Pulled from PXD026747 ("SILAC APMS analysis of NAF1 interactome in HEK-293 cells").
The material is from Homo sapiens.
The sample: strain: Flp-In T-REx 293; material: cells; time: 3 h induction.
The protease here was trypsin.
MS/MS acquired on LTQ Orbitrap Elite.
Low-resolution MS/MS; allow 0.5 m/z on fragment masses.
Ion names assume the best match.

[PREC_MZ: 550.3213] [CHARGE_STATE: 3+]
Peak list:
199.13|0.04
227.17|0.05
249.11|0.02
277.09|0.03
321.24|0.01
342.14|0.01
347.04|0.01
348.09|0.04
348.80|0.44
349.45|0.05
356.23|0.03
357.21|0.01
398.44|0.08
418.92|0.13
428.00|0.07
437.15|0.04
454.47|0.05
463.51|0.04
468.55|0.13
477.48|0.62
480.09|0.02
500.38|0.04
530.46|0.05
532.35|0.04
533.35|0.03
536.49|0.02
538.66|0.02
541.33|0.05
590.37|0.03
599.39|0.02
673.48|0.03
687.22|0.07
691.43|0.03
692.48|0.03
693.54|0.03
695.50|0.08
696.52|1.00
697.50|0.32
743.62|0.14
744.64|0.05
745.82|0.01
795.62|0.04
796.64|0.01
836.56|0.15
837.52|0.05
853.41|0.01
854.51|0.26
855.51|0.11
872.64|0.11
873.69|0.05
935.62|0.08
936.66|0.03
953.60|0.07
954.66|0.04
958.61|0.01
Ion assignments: 277.09 b_2+, 348.80 y_6++, 398.44 y_7++, 418.92 b_7-H2O++, 428.00 b_7++, 468.55 b_8-H2O++, 477.48 b_8++, 480.09 y_8++, 500.38 y_4+, 530.46 y_9++, 590.37 b_5+, 599.39 y_5+, 673.48 b_6-H2O+, 687.22 y_12++, 691.43 b_6+, 696.52 y_6+, 697.50 y_6+ 13C, 795.62 y_7+, 796.64 y_7+ 13C, 836.56 b_7-H2O+, 837.52 b_7-H2O+ 13C, 854.51 b_7+, 855.51 b_7+ 13C, 953.60 b_8+, 954.66 b_8+ 13C, 958.61 y_8+
Rank 1: LYTLVTYVPVTTFK(+4.03) [0.99]
Mods: a SILAC label on K14 | Cleavages seen: 7 of 13 | Protein: Large ribosomal subunit protein eL31 (RPL31, P62899) | Observed mass: 1647.942 Da